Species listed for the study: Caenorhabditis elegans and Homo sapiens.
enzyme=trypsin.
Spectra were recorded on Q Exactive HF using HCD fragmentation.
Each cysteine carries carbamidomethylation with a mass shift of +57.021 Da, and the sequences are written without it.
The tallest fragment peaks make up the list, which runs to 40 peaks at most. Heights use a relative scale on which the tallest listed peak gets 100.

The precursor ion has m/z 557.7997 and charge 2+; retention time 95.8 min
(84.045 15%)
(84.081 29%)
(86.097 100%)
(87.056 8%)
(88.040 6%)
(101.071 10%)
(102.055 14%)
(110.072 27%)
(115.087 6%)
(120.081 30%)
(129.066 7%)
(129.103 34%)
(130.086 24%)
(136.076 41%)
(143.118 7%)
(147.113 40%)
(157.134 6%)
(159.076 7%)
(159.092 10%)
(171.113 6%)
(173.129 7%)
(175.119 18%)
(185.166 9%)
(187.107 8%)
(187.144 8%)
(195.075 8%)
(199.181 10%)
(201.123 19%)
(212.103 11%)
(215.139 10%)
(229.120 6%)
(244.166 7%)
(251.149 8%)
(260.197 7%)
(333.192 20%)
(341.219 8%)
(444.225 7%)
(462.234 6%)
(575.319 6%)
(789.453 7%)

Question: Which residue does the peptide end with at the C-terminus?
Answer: Lysine, symbol K.

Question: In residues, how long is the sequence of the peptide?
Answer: It contains 9 residues.

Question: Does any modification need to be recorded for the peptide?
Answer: No, nothing to report.

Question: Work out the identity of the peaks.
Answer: 147.113 = y1 +K, 333.192 = y2 +W, 462.234 = y3 +E, 575.319 = y4 +I, 789.453 = y6 +TL, 212.103 = b2 +NP, 129.103 = y1-H2O, 130.086 = y1-NH3, 444.225 = y3-H2O, 195.075 = b2-NH3, 87.056 = a1, 84.045 = E-H2O immonium, 84.081 = K-NH3 immonium, 86.097 = L/I immonium, 102.055 = E immonium, 159.092 = W immonium

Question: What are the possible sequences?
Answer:
1) NPNTLIEWK 0.99

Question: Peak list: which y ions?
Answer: y1, y2, y3, y4 and y6.